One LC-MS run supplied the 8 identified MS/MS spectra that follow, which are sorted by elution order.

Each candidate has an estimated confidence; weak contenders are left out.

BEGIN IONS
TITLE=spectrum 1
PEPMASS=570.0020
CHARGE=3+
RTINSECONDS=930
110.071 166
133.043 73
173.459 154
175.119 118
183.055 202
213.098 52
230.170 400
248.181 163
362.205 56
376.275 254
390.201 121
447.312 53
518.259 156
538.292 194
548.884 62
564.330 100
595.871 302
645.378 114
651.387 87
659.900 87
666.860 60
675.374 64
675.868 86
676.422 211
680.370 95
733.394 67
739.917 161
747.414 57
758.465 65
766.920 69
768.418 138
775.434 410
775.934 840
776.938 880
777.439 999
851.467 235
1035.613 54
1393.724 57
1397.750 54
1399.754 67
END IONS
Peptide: [TMT6plex]-C[Carbamidomethyl]QPSC[Carbamidomethyl]LK[TMT6plex]K[TMT6plex], 90%
PTMs: a TMT 6/10/11-plex tag on the N-terminus, carbamidomethylation on C1, carbamidomethylation on C5, a TMT 6/10/11-plex tag on K7 and a TMT 6/10/11-plex tag on K8; Elemental formula: C65[13C]12H133N16[15N]3O19S2; Intensity explained: 22%; From protein: Late cornified envelope-like proline-rich protein 1 (LELP1, Q5T871); Residues whose order the peaks leave open: P3-K7
Peak annotations: 133.043 [Imm-C(cam)], 230.170 [whole tag], 362.205 [a1], 376.275 [y1], 390.201 [b1], 518.259 [b2], 564.330 [precursor-NH3 3+], 595.871 [y6 2+], 651.387 [y7-NH3 2+], 659.900 [y7 2+], 666.860 [b7 2+]

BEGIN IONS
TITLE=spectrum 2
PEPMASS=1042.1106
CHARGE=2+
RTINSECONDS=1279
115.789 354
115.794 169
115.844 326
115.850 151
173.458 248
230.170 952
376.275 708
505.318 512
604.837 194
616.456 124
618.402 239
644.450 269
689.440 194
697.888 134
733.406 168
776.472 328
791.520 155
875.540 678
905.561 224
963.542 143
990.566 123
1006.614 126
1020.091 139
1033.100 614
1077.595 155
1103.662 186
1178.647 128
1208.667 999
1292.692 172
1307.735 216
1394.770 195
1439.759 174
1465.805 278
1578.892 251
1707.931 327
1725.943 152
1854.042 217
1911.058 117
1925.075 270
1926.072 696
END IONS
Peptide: [TMT6plex]-GK[TMT6plex]FNTSDVSAIEK[TMT6plex], 90%
PTMs: a TMT 6/10/11-plex tag on the N-terminus, a TMT 6/10/11-plex tag on K2 and a TMT 6/10/11-plex tag on K13; Elemental formula: C84[13C]12H158N19[15N]3O28; Intensity explained: 73%; From protein: Hexokinase-1 (HK1, P19367); Residues whose order the peaks leave open: G1-K2
Peak annotations: 230.170 [whole tag], 376.275 [y1], 505.318 [y2], 604.837 [b7 2+], 616.456 [a2], 618.402 [y3], 644.450 [b2], 689.440 [y4], 697.888 [b9 2+], 733.406 [b10 2+], 776.472 [y5], 791.520 [b3], 875.540 [y6], 905.561 [b4], 990.566 [y7], 1006.614 [b5], 1033.100 [precursor-H2O 2+], 1077.595 [y8], 1178.647 [y9], 1208.667 [b7], 1292.692 [y10], 1307.735 [b8], 1394.770 [b9], 1439.759 [y11], 1465.805 [b10], 1578.892 [b11], 1707.931 [b12]

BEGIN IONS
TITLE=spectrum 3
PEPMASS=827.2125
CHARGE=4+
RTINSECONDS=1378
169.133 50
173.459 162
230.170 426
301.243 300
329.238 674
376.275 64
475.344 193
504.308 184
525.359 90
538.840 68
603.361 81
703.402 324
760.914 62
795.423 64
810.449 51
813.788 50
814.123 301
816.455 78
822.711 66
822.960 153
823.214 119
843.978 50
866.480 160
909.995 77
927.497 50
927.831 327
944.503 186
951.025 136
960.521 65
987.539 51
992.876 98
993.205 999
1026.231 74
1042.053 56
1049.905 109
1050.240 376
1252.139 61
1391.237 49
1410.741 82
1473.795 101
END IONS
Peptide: [TMT6plex]-VPVPEDK[TMT6plex]YTAQVDAEEK[TMT6plex]EDVK[TMT6plex], 99%
PTMs: a TMT 6/10/11-plex tag on the N-terminus, a TMT 6/10/11-plex tag on K7, a TMT 6/10/11-plex tag on K17 and a TMT 6/10/11-plex tag on K21; Elemental formula: C136[13C]16H245N29[15N]4O47; Intensity explained: 76%; From protein: ATP synthase peripheral stalk subunit d, mitochondrial (ATP5PD, O75947); Residues whose order the peaks leave open: P2-V3, P4-D6, A10-Q11, A14-E15, K17-D19
Peak annotations: 230.170 [whole tag], 301.243 [a1], 329.238 [b1], 376.275 [y1], 475.344 [y2], 525.359 [b3], 538.840 [y5 2+], 603.361 [y6 2+], 703.402 [y8 2+], 760.914 [y9 2+], 810.449 [y10 2+], 814.123 [y15 3+], 822.711 [precursor-H2O 4+], 822.960 [precursor-NH3 4+], 823.214 [precursor-NH3 4+ isotope], 843.978 [b11 2+], 866.480 [b6], 909.995 [y12 2+], 927.831 [y18 3+], 944.503 [b19 3+], 951.025 [b13 2+], 960.521 [y13 2+], 993.205 [y20 3+], 1042.053 [y14 2+], 1391.237 [y18 2+]

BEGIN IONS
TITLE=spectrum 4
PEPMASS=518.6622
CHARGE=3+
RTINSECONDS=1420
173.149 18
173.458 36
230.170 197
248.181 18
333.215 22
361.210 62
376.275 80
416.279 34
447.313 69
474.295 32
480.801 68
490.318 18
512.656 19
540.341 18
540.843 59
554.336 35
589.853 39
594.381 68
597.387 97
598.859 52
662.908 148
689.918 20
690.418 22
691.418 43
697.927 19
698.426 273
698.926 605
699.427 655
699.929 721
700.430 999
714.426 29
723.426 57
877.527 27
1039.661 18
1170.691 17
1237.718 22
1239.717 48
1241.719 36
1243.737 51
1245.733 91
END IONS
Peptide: [TMT6plex]-MLK[TMT6plex]EFAK[TMT6plex], 99%
PTMs: a TMT 6/10/11-plex tag on the N-terminus, a TMT 6/10/11-plex tag on K3 and a TMT 6/10/11-plex tag on K7; Elemental formula: C64[13C]12H127N12[15N]3O16S; Intensity explained: 19%; Residues whose order the peaks leave open: none
Peak annotations: 230.170 [whole tag], 333.215 [a1], 361.210 [b1], 376.275 [y1], 416.279 [b3 2+], 447.313 [y2], 474.295 [b2], 480.801 [b4 2+], 512.656 [precursor-H2O 3+], 540.843 [y5 2+], 554.336 [b5 2+], 589.853 [b6 2+], 594.381 [y3], 597.387 [y6 2+], 723.426 [y4]

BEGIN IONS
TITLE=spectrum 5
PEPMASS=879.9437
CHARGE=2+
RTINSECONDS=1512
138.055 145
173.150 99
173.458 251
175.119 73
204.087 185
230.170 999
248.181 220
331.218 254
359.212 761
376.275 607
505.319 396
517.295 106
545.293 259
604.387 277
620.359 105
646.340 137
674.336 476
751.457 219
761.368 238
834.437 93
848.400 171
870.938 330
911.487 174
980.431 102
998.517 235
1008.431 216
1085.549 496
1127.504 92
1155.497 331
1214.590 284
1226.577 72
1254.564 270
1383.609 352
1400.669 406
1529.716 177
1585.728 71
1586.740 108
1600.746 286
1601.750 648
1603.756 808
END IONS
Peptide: [TMT6plex]-EWESSC[Carbamidomethyl]FVEK[TMT6plex], 99%
PTMs: a TMT 6/10/11-plex tag on the N-terminus, carbamidomethylation on C6 and a TMT 6/10/11-plex tag on K10; Elemental formula: C73[13C]8H121N15[15N]2O24S; Intensity explained: 72%; From protein: Proteasome activator complex subunit 4 (PSME4, Q14997); Residues whose order the peaks leave open: none
Peak annotations: 230.170 [whole tag], 331.218 [a1], 359.212 [b1], 376.275 [y1], 505.319 [y2], 517.295 [a2], 545.293 [b2], 604.387 [y3], 646.340 [a3], 674.336 [b3], 751.457 [y4], 761.368 [b4], 848.400 [b5], 870.938 [precursor-H2O 2+], 911.487 [y5], 980.431 [a6], 998.517 [y6], 1008.431 [b6], 1085.549 [y7], 1127.504 [a7], 1155.497 [b7], 1214.590 [y8], 1226.577 [a8], 1254.564 [b8], 1383.609 [b9], 1400.669 [y9]

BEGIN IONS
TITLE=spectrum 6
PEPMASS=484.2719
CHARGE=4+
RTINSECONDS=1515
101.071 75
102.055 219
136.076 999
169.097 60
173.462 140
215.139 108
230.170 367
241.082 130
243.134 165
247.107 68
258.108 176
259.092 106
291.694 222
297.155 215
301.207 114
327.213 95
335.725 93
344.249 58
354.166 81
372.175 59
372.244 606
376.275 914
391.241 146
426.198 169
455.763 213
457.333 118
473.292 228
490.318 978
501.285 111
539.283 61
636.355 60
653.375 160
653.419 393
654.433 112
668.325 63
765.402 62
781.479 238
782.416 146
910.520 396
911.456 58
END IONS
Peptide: [TMT6plex]-AALPAQELEEYNK[TMT6plex], 99%
PTMs: a TMT 6/10/11-plex tag on the N-terminus and a TMT 6/10/11-plex tag on K13; Elemental formula: C81[13C]8H142N18[15N]2O27; Intensity explained: 86%; From protein: Angiotensin-converting enzyme (ACE, P12821); Residues whose order the peaks leave open: L3-A5
Peak annotations: 101.071 [Imm-Q], 102.055 [Imm-E], 136.076 [Imm-Y], 169.097 [internal-PA], 215.139 [internal-EL-CO], 230.170 [whole tag], 241.082 [internal-EE-H2O], 243.134 [internal-EL], 258.108 [internal-QE], 259.092 [internal-EE], 297.155 [internal-PAQ], 301.207 [b1], 344.249 [a2], 354.166 [internal-ELE-H2O], 372.175 [internal-ELE], 372.244 [b2], 376.275 [y1], 426.198 [internal-PAQE], 457.333 [a3], 473.292 [y2-NH3], 490.318 [y2], 539.283 [internal-PAQEL], 636.355 [y3-NH3], 653.375 [y3], 653.419 [b5], 668.325 [internal-PAQELE], 765.402 [y4-NH3], 781.479 [b6], 782.416 [y4], 910.520 [b7], 911.456 [y5]

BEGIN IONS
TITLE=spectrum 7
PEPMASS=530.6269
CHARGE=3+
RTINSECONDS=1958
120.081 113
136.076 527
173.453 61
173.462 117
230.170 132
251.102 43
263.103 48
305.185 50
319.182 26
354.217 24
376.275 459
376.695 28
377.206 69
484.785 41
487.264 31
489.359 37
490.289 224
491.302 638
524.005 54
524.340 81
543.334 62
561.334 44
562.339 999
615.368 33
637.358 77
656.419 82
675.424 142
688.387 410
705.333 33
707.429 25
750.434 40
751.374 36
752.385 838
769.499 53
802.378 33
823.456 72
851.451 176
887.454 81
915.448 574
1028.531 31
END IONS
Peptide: [TMT6plex]-M[Oxidation]LFDYLADK[TMT6plex], 99%
PTMs: a TMT 6/10/11-plex tag on the N-terminus, oxidation on M1 and a TMT 6/10/11-plex tag on K9; Elemental formula: C68[13C]8H118N12[15N]2O20S; Intensity explained: 83%; From protein: Eukaryotic translation initiation factor 3 subunit E (EIF3E, P60228); Residues whose order the peaks leave open: none
Peak annotations: 120.081 [Imm-F], 136.076 [Imm-Y], 230.170 [whole tag], 263.103 [internal-FD], 376.275 [y1], 377.206 [b1], 490.289 [b2], 491.302 [y2], 562.339 [y3], 637.358 [b3], 675.424 [y4], 688.387 [b4-CH4SO], 752.385 [b4], 851.451 [b5-CH4SO], 887.454 [a5], 915.448 [b5], 1028.531 [b6]

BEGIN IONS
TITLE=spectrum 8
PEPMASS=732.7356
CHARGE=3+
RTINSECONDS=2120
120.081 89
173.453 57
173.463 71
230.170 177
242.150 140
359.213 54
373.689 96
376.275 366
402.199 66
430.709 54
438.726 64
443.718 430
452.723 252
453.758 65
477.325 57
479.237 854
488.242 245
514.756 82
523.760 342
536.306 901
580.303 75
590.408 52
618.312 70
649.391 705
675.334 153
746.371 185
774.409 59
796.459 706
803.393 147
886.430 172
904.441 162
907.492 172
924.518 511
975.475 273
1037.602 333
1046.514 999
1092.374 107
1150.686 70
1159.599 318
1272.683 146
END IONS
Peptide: [TMT6plex]-EVC[Carbamidomethyl]GAGTAAILQFLC[Carbamidomethyl]K[TMT6plex], 99%
PTMs: a TMT 6/10/11-plex tag on the N-terminus, carbamidomethylation on C3, carbamidomethylation on C15 and a TMT 6/10/11-plex tag on K16; Elemental formula: C91[13C]8H164N22[15N]2O27S2; Intensity explained: 69%; From protein: E3 ubiquitin-protein ligase LRSAM1 (LRSAM1, Q6UWE0); Residues whose order the peaks leave open: V2-C3
Peak annotations: 120.081 [Imm-F], 230.170 [whole tag], 242.150 [internal-LQ], 359.213 [b1], 376.275 [y1], 536.306 [y2], 618.312 [b3], 649.391 [y3], 675.334 [b4], 746.371 [b5], 796.459 [y4], 803.393 [b6], 886.430 [b7-H2O], 904.441 [b7], 907.492 [y5-NH3], 924.518 [y5], 975.475 [b8], 1037.602 [y6], 1046.514 [b9], 1150.686 [y7], 1159.599 [b10], 1272.683 [b11]

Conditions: organism=Homo sapiens. Sample details: material: sperm from semen; clinical group: normal. The peptides come from proteins digested with trypsin. Setup: Orbitrap Fusion, HCD.